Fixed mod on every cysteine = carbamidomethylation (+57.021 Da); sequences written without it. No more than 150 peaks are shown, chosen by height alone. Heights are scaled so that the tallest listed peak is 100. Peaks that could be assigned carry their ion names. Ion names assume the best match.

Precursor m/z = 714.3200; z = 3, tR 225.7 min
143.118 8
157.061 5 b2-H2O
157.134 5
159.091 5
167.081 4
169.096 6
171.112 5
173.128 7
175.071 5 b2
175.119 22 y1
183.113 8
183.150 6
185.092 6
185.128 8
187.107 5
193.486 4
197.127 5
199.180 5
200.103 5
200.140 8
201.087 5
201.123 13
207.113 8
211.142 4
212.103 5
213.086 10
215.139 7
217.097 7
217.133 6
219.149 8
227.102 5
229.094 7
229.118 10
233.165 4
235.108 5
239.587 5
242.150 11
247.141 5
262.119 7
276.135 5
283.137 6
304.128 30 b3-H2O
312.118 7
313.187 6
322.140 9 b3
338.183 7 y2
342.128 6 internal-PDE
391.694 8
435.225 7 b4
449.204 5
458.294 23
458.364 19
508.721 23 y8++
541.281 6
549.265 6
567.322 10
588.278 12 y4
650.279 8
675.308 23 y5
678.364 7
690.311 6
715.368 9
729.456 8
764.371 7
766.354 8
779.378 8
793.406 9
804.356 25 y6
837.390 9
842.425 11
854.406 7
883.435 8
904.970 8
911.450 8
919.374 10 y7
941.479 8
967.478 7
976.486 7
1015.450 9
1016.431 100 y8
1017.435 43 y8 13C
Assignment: SSFLQVFN[Deamidated]NSPDESSYYR, probability 0.45 or SSFLQ[Deamidated]VFNNSPDESSYYR, probability 0.25 or SSFLQVFNN[Deamidated]SPDESSYYR, probability 0.25
Too few site-determining ions to place the modification firmly.
From protein: Protein transport protein Sec23A (SEC23A, Q15436); Position in protein: 587-604; Protein's organism: Homo sapiens; Precursor neutral mass: 2139.938 Da

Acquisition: Sample: Homo sapiens. Experimental condition: strain: U2OS; material: whole cell lysate; method: SILAC (light vs heavy arginine), Q Exactive Top10 DDA. Cleavage enzyme: trypsin. The fragments were produced by HCD.